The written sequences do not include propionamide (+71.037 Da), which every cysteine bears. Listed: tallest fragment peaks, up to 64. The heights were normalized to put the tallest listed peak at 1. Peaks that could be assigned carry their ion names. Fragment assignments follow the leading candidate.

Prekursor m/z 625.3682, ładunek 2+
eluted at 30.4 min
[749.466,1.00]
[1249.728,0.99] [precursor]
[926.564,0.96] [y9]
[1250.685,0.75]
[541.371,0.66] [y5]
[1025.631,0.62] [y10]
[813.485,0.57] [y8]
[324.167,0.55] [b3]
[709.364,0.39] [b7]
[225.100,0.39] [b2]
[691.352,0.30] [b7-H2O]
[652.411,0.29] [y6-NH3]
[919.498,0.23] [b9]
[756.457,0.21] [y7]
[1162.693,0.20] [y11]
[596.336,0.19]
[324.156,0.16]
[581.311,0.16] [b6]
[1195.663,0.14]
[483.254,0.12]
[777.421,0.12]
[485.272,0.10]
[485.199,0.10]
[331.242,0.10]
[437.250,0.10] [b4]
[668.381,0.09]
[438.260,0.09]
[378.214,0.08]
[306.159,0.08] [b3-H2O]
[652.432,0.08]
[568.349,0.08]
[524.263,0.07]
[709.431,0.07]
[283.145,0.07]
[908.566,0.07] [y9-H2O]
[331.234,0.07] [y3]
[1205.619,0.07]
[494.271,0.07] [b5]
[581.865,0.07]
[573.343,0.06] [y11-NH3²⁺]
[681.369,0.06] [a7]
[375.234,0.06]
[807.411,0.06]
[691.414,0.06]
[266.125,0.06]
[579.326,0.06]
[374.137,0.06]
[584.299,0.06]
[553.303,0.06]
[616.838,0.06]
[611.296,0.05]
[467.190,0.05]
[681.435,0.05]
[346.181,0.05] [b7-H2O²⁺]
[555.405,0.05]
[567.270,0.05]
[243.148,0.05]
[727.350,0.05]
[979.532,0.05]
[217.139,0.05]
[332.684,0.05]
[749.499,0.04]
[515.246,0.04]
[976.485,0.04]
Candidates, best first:
1. SHVLGSQPILAK (almost certain, 99%)
Modifications: none
Formula: C56H96N16O16
Precursor mass error: +2.3 ppm
Cleavages seen: 8 of 11
Protein: Reticulon-3 (RTN3, O95197)
Protein's organism: Homo sapiens

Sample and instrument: The biological material was derived from Homo sapiens. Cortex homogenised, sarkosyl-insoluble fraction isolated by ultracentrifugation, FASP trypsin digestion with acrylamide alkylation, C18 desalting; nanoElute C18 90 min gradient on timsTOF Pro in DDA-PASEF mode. Recorded for this sample: material: cerebral cortex; clinical group: chronic traumatic encephalopathy; extract: sarkosyl-insoluble fraction. Digestion: trypsin. Acquisition was done on timsTOF Pro.